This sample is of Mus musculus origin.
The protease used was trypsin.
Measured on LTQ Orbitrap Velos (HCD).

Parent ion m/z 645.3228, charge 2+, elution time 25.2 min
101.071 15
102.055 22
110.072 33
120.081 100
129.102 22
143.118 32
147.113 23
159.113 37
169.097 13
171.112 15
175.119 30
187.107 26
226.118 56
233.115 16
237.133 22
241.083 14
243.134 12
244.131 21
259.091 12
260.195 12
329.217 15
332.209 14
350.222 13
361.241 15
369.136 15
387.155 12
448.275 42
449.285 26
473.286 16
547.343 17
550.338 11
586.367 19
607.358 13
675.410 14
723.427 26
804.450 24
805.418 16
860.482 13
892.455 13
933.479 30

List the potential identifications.
HVLVTGESSFVD, probability 0.99

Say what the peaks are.
y2 +VD: 233.12
b2 +HV: 237.13
b3 +L: 350.22
b4 +V: 449.29
b5 +T: 550.34
b6 +G: 607.36
b3-H2O: 332.21
b8-H2O: 805.42
b9-H2O: 892.46
imm(E): 102.06
imm(H): 110.07
imm(F): 120.08

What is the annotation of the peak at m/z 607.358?
It is b6 at m/z 607.358: the first 6 residues (HVLVTG), charge 1+.